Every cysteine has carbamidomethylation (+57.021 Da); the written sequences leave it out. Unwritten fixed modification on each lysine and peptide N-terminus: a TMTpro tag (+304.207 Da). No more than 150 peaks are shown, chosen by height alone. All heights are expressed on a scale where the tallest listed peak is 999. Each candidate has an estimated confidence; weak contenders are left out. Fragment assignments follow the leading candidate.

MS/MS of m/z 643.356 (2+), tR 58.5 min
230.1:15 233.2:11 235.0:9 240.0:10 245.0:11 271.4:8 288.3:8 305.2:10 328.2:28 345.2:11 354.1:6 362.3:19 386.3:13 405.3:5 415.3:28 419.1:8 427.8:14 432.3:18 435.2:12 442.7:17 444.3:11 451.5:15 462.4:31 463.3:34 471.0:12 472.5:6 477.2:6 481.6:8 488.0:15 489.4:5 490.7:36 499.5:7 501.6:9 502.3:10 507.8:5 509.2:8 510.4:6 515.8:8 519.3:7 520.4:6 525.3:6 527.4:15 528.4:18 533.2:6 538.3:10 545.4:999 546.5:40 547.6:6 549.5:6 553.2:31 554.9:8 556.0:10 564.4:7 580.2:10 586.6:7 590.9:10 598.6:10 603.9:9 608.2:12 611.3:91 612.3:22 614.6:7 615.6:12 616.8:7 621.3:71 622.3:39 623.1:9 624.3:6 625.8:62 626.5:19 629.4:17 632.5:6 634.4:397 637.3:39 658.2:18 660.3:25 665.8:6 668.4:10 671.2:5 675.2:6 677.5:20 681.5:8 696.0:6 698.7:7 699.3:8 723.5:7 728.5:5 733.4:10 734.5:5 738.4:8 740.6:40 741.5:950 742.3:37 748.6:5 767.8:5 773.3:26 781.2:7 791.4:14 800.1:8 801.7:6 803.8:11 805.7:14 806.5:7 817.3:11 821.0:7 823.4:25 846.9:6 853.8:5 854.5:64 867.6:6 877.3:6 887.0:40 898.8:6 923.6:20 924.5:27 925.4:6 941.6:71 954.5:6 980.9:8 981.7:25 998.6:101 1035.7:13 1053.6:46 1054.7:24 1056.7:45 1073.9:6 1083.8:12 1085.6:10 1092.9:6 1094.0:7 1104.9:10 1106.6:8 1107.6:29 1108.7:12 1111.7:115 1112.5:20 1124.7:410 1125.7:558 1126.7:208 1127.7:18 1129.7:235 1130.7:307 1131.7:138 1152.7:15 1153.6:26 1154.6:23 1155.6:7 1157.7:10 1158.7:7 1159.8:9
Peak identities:
mz,ion
415.3,y4-NH3
463.3,b2
545.4,y5
546.5,y5 isotope
634.4,parent-H2O^2
660.3,y6
741.5,b4
742.3,b4 isotope
823.4,y7
854.5,b5
923.6,b6-H2O
924.5,y8
925.4,y8 isotope
941.6,b6
998.6,b7
1111.7,b8
1112.5,b8 isotope
Proposed peptide: GTYDLSGLR
Certainty: near certain, 99%
Mods: only the fixed ones; Calculated monoisotopic mass: 1284.6999 Da; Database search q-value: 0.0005; Taxon: Streptomyces venezuelae; Measured neutral mass: 1284.697 Da; Order not shown by the fragments: none

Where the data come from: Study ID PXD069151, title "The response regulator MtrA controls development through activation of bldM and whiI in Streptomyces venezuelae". Taxon: Streptomyces venezuelae. Sample conditions: strain: NRRL B-65442; material: mycelium from agar colonies; time: 5 days; mixed channels: wild type and mtrA deletion, each on MYM agar and R2YE agar; genome: NZ_CP018074.1. Digest: trypsin. Setup: Orbitrap Eclipse, CID. Fragment m/z values are accurate only to about 0.5.